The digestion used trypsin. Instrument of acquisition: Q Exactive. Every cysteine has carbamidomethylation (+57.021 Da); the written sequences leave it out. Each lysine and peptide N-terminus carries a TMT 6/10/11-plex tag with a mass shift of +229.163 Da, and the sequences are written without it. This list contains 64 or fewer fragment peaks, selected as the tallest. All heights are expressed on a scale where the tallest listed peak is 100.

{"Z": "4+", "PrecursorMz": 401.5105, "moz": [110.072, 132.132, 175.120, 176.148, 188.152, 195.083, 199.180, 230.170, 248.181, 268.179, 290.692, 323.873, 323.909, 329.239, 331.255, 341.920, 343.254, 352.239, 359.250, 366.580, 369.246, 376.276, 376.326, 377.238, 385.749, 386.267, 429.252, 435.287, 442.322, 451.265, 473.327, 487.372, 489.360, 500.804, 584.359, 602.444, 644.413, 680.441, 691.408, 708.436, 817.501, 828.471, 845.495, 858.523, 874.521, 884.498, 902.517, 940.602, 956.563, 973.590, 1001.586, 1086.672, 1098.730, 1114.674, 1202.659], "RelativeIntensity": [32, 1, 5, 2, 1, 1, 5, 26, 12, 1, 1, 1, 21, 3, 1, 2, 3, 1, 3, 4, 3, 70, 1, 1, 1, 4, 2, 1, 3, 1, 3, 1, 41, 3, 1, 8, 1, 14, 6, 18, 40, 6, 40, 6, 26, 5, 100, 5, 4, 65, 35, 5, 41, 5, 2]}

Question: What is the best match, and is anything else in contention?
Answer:
#1 RPPQHGVLLK (99%)

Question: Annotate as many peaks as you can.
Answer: y1 (376.276) | y2 (489.360) | y3 (602.444) | b1 (386.267) | b3 2+ (290.692) | b4 (708.436) | b5 (845.495) | b6 (902.517) | b7 (1001.586) | b8 (1114.674) | y1-NH3 (359.250) | b4-NH3 (691.408) | b5-NH3 (828.471) | b6-H2O (884.498) | a4 (680.441) | a5 (817.501) | a6 (874.521) | a7 (973.590) | a8 (1086.672) | Imm-H (110.072) | tag ion (230.170)

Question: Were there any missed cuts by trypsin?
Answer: Missed sites: 0.

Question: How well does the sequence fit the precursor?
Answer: Referenced to the computed m/z of 401.5107, the error is -0.4 ppm.